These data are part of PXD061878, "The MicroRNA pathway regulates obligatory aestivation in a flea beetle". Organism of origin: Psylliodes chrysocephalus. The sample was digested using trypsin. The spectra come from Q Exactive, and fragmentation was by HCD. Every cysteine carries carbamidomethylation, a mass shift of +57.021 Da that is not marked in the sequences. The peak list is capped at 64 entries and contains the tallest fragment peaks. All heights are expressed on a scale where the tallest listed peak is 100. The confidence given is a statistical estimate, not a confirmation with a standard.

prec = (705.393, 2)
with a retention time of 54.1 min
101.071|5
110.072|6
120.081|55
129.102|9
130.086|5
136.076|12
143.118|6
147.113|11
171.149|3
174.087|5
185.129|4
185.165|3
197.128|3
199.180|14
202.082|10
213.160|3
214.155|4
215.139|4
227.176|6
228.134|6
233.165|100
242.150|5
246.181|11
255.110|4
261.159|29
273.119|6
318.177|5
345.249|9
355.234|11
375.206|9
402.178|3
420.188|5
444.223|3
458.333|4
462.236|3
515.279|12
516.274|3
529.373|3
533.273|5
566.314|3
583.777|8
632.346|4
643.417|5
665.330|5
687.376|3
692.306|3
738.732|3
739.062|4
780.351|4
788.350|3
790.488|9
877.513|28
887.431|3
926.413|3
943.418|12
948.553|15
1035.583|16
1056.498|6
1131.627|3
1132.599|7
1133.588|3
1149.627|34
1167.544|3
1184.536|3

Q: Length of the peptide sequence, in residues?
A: 13 residues.

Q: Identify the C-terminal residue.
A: K, that is, lysine.

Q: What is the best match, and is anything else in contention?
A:
#1 FINSASFNALVVK 99%

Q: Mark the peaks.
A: y1 at 147.113 | y2 at 246.181 | y3 at 345.249 | y4 at 458.333 | y5 at 529.373 | y6 at 643.417 | y7 at 790.488 | y8 at 877.513 | y9 at 948.553 | y10 at 1035.583 | y11 at 1149.627 | b2 at 261.159 | b3 at 375.206 | b4 at 462.236 | b5 at 533.273 | y1-H2O at 129.102 | y1-NH3 at 130.086 | y11-H2O at 1131.627 | y11-NH3 at 1132.599 | y11-H2O++ at 566.314 | b4-H2O at 444.223 | a2 at 233.165 | internal NS-CO at 174.087 | internal AL at 185.129 | internal LV-CO at 185.165 | internal NS at 202.082 | internal LV at 213.160 | internal IN at 228.134 | internal NSA-H2O at 255.110 | internal NSA at 273.119 | internal ASFN at 420.188 | imm. F at 120.081

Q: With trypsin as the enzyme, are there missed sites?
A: No missed cleavages.

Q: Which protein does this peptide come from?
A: Trifunctional purine biosynthetic protein adenosine-3 (PSYICH_LOCUS6474, A0A9P0CQ12), residues 136 to 148.

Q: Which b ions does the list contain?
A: b2, b3, b4 and b5.

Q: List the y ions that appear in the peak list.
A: y1, y2, y3, y4, y5, y6, y7, y8, y9, y10 and y11.